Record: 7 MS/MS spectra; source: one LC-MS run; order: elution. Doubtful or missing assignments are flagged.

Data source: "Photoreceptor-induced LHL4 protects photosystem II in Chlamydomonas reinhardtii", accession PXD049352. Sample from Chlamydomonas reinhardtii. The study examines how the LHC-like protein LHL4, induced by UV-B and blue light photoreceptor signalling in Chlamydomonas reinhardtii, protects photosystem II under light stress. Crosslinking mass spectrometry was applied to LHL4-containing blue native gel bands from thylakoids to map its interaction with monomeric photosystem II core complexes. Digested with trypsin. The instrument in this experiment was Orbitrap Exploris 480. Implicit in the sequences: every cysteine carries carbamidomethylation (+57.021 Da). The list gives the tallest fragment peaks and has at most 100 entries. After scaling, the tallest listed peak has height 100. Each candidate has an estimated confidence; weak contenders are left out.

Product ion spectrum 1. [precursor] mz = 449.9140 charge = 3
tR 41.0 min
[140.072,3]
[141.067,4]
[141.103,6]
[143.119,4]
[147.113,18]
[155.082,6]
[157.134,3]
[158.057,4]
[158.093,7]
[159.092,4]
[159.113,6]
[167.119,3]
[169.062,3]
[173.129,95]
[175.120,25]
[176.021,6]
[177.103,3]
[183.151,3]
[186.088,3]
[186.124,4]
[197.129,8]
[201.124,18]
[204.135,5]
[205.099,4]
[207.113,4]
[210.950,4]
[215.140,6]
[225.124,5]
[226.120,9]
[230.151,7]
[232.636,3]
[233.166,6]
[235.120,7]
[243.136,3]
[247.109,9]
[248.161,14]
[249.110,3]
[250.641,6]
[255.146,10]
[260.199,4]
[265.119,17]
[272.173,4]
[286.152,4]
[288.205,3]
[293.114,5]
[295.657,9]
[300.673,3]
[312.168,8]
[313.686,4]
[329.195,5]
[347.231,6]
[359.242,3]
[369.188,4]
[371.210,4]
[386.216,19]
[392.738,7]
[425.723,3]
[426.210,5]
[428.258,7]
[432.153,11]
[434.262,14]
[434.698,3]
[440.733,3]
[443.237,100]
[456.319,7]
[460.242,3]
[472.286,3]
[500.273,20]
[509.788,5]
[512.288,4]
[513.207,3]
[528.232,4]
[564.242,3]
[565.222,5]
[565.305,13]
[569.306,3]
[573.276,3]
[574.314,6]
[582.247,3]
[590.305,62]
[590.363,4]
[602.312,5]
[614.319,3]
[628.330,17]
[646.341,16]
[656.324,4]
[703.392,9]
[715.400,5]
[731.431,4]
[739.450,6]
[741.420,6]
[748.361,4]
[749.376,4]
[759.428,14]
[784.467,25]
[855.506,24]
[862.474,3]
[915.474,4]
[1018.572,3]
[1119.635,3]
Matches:
1. SLEYAKLKEE(-h2o)R (confidence 0.65)
2. SLEYAKLKE(-h2o)ER (confidence 0.20)
Protein: Amine oxidase domain-containing protein (CHLRE_16g674950v5, A8J3K3)
Taxon: Chlamydomonas reinhardtii
Observed mass: 1346.720 Da
Assigned peaks (first sequence): y1-NH3 = 158.093; a2 = 173.129; y1 = 175.120; b2 = 201.124; y2 = 286.152; y6++ = 392.738; y7++ = 428.258; y8++ = 509.788; y9-H2O++ = 565.305; y9++ = 574.314; y6 = 784.467; y7 = 855.506; y8 = 1018.572

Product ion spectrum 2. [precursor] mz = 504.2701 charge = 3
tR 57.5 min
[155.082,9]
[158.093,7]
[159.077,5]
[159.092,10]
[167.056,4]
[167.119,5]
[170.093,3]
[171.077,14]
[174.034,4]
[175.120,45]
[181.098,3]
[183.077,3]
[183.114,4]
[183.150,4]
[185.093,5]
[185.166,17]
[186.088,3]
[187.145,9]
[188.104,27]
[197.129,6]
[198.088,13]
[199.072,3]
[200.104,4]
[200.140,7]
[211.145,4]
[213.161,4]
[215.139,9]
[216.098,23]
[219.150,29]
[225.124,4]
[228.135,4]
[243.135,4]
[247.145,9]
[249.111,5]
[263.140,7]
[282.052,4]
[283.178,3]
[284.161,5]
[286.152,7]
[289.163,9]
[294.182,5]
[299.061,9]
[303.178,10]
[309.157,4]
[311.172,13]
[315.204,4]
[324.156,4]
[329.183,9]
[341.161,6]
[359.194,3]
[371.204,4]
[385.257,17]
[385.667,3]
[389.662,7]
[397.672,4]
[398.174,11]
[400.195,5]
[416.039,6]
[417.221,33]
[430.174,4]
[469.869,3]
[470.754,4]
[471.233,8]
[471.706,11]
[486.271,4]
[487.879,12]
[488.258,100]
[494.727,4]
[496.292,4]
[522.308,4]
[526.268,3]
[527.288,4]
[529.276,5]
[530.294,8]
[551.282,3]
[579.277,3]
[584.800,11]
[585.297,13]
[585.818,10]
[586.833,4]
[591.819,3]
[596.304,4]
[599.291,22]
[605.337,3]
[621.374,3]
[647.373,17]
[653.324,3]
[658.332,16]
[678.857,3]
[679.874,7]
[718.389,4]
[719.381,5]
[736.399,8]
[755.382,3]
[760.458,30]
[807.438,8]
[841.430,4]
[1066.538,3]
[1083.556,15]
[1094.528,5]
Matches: none found
Observed mass: 1509.788 Da

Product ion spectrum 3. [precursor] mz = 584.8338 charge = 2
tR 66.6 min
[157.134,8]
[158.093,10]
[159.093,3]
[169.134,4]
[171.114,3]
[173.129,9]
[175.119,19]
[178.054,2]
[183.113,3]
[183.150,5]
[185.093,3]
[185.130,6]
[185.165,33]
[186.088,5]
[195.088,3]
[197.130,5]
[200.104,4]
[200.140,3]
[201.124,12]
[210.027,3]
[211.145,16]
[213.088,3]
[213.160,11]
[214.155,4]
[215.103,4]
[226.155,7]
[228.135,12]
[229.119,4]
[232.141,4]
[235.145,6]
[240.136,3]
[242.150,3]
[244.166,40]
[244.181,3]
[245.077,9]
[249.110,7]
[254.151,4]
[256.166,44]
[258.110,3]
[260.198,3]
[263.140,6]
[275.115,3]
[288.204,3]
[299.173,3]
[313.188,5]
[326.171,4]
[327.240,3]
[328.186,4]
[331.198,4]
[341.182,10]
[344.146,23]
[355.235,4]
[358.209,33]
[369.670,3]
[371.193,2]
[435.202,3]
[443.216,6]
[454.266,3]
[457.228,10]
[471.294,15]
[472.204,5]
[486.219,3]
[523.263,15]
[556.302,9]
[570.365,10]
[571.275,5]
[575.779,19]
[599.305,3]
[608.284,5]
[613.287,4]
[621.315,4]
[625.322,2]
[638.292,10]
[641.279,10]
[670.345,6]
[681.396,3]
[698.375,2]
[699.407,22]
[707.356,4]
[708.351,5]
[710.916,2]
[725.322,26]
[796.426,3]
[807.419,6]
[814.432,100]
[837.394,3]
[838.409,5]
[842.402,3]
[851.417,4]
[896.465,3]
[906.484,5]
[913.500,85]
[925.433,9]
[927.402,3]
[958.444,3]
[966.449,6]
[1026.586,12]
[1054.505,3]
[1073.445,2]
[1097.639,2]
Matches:
1. AAIVDEVLNPK (confidence 0.99)
Modified residues: none
Protein: NAD(P)-binding domain-containing protein (CHLRE_06g269050v5, A0A2K3DN68)
Taxon: Chlamydomonas reinhardtii
Observed mass: 1167.653 Da
Assigned peaks: int AI-CO = 157.134; int AI = 185.130; int IV-CO = 185.165; int LN-CO = 200.140; int EV-CO = 201.124; int IV = 213.160; int VD = 215.103; y2-H2O = 226.155; int LN = 228.135; int EV = 229.119; y2 = 244.166; int DE = 245.077; b3 = 256.166; a4 = 327.240; int IVD = 328.186; y3-NH3 = 341.182; int VDE = 344.146; b4 = 355.235; y3 = 358.209; int VDEV = 443.216; y4-NH3 = 454.266; int IVDE = 457.228; y4 = 471.294; y5 = 570.365; b6 = 599.305; y6-H2O = 681.396; b7 = 698.375; y6 = 699.407; y7-H2O = 796.426; y7 = 814.432; y8 = 913.500; y9 = 1026.586

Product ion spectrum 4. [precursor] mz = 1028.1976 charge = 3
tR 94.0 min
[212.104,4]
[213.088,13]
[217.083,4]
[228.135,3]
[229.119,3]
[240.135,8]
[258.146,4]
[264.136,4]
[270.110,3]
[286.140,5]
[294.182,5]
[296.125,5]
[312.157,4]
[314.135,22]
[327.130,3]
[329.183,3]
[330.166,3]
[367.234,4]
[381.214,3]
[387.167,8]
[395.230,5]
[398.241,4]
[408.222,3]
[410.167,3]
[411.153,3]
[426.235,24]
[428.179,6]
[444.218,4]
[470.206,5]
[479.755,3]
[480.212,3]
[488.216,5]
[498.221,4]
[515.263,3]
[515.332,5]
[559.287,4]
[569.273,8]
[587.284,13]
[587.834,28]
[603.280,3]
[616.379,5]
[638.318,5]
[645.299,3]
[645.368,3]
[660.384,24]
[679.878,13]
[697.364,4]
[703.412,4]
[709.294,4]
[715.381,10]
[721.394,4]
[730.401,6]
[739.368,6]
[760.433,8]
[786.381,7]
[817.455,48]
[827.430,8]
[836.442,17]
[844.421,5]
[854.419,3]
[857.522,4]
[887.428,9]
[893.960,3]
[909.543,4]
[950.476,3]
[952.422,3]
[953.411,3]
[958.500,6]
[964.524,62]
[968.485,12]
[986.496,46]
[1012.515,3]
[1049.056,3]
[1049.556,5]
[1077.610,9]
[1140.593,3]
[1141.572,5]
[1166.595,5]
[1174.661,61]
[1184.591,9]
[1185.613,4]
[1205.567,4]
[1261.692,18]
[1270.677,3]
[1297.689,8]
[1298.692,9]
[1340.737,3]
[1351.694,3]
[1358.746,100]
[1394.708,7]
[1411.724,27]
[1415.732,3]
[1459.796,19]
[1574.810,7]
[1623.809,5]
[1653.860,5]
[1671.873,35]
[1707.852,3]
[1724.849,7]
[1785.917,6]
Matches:
1. AAEKPAW(diox)TVPTLNPDTPSPIFGGSTGGLLR (confidence 0.80)
Observed mass: 3081.571 Da
Assigned peaks: int NP = 212.104; int PD = 213.088; int DT = 217.083; int LN = 228.135; b5-H2O++ = 240.135; int EK = 258.146; int TPS = 286.140; int PDT-H2O = 296.125; int PDT = 314.135; int NPD = 327.130; int AEK = 329.183; int PAW(diox) = 387.167; int PSPI = 395.230; int AEKP = 426.235; int NPDT = 428.179; b8++ = 444.218; int PAW(diox)T = 488.216; int PDTPS = 498.221; int KPAW(diox) = 515.263; y5 = 515.332; int PIFGGS = 559.287; int PAW(diox)TV = 587.284; y12++ = 587.834; y6 = 616.379; int PTLNPD = 638.318; y14++ = 679.878; b13-H2O++ = 697.364; y7 = 703.412; y15-H2O++ = 721.394; y15++ = 730.401; y8 = 760.433; b7 = 786.381; y9 = 817.455; y17-H2O++ = 827.430; y17++ = 836.442; b16-NH3++ = 854.419; b8 = 887.428; a9 = 958.500; y10 = 964.524; b9-H2O = 968.485; b9 = 986.496; y21++ = 1049.056; y21++ 13C = 1049.556; y11 = 1077.610; y23-NH3++ = 1140.593; b11-H2O = 1166.595; y12 = 1174.661; b11 = 1184.591; y13 = 1261.692; b12 = 1297.689; b12 13C = 1298.692; y14-H2O = 1340.737; y14 = 1358.746; b13-NH3 = 1394.708; b13 = 1411.724; y15 = 1459.796; y16 = 1574.810; b15 = 1623.809; y17-H2O = 1653.860; y17 = 1671.873; b16 = 1724.849; y18 = 1785.917

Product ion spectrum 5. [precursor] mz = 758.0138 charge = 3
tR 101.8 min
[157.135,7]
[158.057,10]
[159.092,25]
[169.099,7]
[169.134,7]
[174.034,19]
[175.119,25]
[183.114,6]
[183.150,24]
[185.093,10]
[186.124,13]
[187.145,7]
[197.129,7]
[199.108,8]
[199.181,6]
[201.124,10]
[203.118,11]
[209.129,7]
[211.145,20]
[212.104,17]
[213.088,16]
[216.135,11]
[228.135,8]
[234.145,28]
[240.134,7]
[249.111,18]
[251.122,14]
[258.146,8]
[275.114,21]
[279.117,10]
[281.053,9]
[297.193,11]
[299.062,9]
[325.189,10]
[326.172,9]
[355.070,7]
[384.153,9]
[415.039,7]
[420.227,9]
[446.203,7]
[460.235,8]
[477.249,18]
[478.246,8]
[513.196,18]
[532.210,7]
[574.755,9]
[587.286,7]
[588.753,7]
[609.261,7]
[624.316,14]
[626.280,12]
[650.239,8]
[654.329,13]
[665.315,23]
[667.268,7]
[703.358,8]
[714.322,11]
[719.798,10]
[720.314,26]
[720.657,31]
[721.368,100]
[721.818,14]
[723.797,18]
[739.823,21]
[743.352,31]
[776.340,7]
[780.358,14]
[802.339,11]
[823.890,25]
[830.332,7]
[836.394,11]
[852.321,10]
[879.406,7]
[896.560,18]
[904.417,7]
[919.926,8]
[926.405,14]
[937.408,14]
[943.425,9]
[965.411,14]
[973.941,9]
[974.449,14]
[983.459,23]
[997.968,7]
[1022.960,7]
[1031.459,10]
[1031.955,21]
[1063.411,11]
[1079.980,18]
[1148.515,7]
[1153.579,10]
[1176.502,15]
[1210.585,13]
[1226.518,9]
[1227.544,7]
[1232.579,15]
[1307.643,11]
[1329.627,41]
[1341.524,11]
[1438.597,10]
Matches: no confident match
Observed mass: 2271.020 Da

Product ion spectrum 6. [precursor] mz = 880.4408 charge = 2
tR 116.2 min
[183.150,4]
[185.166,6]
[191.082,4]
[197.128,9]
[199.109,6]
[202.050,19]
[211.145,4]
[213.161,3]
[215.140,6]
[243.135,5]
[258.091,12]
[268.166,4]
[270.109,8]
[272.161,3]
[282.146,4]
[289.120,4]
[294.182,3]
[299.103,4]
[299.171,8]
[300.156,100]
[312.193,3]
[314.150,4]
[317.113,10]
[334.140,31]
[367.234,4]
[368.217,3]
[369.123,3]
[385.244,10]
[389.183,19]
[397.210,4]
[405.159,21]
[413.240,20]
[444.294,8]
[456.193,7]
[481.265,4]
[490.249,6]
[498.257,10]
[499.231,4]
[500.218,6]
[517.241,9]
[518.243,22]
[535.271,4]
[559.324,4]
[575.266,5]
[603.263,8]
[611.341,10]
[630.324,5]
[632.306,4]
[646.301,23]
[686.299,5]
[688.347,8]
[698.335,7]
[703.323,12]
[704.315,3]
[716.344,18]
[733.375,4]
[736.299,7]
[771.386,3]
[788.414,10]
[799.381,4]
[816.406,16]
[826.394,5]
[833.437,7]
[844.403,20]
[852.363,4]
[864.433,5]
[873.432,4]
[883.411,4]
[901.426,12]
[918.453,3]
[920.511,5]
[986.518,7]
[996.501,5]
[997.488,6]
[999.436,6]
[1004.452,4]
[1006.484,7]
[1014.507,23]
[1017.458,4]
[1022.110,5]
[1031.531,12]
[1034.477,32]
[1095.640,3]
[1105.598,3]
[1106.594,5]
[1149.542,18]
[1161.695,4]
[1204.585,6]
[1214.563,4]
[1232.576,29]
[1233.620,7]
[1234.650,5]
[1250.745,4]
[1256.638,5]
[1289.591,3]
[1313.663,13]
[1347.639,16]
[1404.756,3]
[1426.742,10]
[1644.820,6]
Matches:
1. GIEIPTPCFLQGLW(diox)P (confidence 0.90)
Modified residues: dioxidation on W14
Protein: Chlorophyll a-b binding protein, chloroplastic (LhcI-5, Q75VY6)
Taxon: Chlamydomonas reinhardtii
Observed mass: 1758.867 Da
Assigned peaks: a3 = 272.161; b3-H2O = 282.146; int IPT-H2O = 294.182; int LQG = 299.171; b3 = 300.156; int IPT = 312.193; y2 = 334.140; a4 = 385.244; int GLW(diox) = 389.183; int PCF = 405.159; b4 = 413.240; int PTPC = 456.193; int QGLW(diox) = 517.241; int PCFL = 518.243; int PTPCF = 603.263; b6 = 611.341; y5 = 632.306; int PCFLQ = 646.301; int PCFLQG = 703.323; int PTPCFL = 716.344; b9-H2O = 997.488; y9 = 1149.542; y10-H2O = 1232.576; b11 = 1256.638; b12 = 1313.663; y11 = 1347.639; b13 = 1426.742; b14 = 1644.820

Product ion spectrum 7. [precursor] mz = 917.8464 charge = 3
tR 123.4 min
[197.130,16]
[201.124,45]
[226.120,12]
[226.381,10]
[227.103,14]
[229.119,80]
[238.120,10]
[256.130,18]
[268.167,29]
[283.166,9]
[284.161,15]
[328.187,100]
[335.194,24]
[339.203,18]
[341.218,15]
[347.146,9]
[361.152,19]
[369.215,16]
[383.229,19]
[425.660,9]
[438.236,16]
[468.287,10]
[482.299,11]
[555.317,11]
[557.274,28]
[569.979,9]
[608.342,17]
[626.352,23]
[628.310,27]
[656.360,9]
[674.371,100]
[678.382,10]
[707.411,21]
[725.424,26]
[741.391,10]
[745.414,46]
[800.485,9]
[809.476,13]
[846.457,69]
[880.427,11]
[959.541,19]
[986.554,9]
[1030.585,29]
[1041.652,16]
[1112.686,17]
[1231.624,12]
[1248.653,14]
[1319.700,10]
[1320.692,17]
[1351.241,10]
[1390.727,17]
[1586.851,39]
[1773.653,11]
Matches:
1. DLVLPSALSVAVPVAAW(diox)ALTAPEITSK (confidence 0.90)
Modified residues: dioxidation on W17
Protein: Citrate transporter-like domain-containing protein (CHLRE_09g395288v5, A0A2K3DEJ2)
Taxon: Chlamydomonas reinhardtii
Observed mass: 2750.517 Da
Assigned peaks: int VP = 197.130; a2 = 201.124; int PE = 227.103; b2 = 229.119; int PSA-H2O = 238.120; int PSA = 256.130; int AVP = 268.167; b3 = 328.187; y3 = 335.194; int PVAA = 339.203; int AAW(diox) = 361.152; int LPSA = 369.215; int LTAP = 383.229; int PSALSV = 555.317; int PVAAW(diox) = 557.274; int PVAAW(diox)A = 628.310; y6-H2O = 656.360; y6 = 674.371; b7-H2O = 678.382; y7 = 745.414; b8 = 809.476; y8 = 846.457; y9 = 959.541; y10 = 1030.585; y11-NH3 = 1231.624; y11 = 1248.653; y12 = 1319.700; y13 = 1390.727; y15 = 1586.851